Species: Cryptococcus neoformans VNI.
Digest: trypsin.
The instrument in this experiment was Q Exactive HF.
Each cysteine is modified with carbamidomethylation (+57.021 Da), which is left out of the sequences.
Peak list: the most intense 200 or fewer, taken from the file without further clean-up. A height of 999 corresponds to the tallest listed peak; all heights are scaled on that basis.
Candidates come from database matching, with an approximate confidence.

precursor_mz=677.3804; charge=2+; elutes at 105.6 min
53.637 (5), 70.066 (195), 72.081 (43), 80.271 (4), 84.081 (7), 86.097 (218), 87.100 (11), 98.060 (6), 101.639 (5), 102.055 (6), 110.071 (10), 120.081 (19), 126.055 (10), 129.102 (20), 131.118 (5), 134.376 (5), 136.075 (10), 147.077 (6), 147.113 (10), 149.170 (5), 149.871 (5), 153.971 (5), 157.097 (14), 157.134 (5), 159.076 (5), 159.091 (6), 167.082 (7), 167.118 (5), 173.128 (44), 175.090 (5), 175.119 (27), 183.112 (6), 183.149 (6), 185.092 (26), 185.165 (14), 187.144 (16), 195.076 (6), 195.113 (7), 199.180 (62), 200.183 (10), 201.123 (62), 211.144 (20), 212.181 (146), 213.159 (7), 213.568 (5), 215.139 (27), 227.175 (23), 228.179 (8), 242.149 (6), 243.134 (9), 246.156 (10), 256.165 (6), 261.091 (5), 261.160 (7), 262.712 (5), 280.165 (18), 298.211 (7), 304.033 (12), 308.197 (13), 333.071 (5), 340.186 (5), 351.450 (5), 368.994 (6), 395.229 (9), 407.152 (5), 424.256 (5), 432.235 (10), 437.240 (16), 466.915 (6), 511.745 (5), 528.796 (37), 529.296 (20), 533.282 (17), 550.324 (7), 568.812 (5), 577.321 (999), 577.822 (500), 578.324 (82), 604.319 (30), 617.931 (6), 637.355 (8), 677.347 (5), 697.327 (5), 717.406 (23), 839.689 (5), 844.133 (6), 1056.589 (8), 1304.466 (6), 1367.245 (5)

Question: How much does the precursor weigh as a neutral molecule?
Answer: It is 1352.746 Da, since (m/z − 1.00728) × 2 gives that value.

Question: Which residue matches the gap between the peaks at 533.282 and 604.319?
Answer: A difference of 71.037 is observed; it matches alanine (A), residue mass 71.037.

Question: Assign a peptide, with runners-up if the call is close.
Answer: LSPPLELATWAR
Conf.: 99%

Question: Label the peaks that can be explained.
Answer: 175.119 [y_1], 246.156 [y_2], 432.235 [y_3], 533.282 [y_4], 604.319 [y_5], 717.406 [y_6], 1056.589 [y_9], 528.796 [y_9²⁺], 577.321 [y_10²⁺], 201.123 [b_2], 395.229 [b_4], 637.355 [b_6], 568.812 [y_10-NH3²⁺], 183.112 [b_2-H2O], 280.165 [b_3-H2O], 173.128 [a_2], 157.097 [int(SP-CO)], 167.082 [int(SP-H2O)], 167.118 [int(PP-CO)], 183.149 [int(PL-CO)], 185.092 [int(SP)], 195.113 [int(PP)], 211.144 [int(PL)], 215.139 [int(LE-CO)], 243.134 [int(LE)], 308.197 [int(PPL)], 340.186 [int(PLE)], 437.240 [int(PPLE)], 550.324 [int(PPLEL)], 70.066 [imm. P], 86.097 [imm. L/I], 102.055 [imm. E], 159.091 [imm. W], 87.100 [imm. L/I+i], 529.296 [y_9²⁺+i], 577.822 [y_10²⁺+i], 578.324 [y_10²⁺+2i]

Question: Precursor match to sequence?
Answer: Error +0.7 ppm vs. calculated m/z 677.3799.

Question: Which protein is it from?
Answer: F-type H-transporting ATPase subunit G (CNAG_02762, J9VQH4), residues 89 to 100.

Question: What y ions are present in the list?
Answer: y1, y2, y3, y4, y5, y6, y9 and y10.